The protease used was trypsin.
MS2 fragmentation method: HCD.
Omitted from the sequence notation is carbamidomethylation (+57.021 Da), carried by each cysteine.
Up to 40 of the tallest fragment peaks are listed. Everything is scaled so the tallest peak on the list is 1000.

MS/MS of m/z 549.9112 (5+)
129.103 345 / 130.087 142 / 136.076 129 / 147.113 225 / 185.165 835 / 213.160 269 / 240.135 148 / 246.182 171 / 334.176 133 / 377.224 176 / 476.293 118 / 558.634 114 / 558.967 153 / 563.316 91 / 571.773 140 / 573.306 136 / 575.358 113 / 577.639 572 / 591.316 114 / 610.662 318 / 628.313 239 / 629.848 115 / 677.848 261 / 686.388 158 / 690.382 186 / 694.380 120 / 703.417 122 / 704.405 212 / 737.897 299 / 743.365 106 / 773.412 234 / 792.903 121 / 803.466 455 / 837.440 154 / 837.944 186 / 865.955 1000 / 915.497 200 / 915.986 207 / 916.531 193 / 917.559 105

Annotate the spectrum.
147.113 (y1+ +K) | 246.182 (y2+ +V) | 377.224 (y3+ +M) | 476.293 (y4+ +V) | 703.417 (y7+ +GGL) | 694.380 (y12++) | 737.897 (y13++ +S) | 773.412 (y14++ +A) | 837.440 (y16++ +GA) | 558.634 (y16+++) | 865.955 (y17++ +G) | 577.639 (y17+++) | 915.497 (y18++ +V) | 610.662 (y18+++) | 213.160 (b2+ +LV) | 690.382 (b6+) | 803.466 (b7+ +L) | 129.103 (y1-H2O+) | 130.087 (y1-NH3+) | 686.388 (y7-NH3+) | 185.165 (a2+) | 334.176 (internal-YGL) | 136.076 (imm. Y) | 558.967 (y16+++ iso1) | 837.944 (y16++ iso1)

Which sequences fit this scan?
1) LVEKYGLLVGGAASHRYDLGGLVMVK, firm, 99%

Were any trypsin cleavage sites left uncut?
Total missed: 2 (after K4 and R16).

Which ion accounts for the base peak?
The signal at m/z 865.955 corresponds to y17++, namely the last 17 residues (GGAASHRYDLGGLVMVK), charge 2+.

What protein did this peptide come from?
Nicotinate-nucleotide pyrophosphorylase [carboxylating] (QPRT, Q15274), residues 146 to 171.

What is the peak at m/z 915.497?
m/z 915.497 = y18++; the last 18 residues (VGGAASHRYDLGGLVMVK), charge 2+.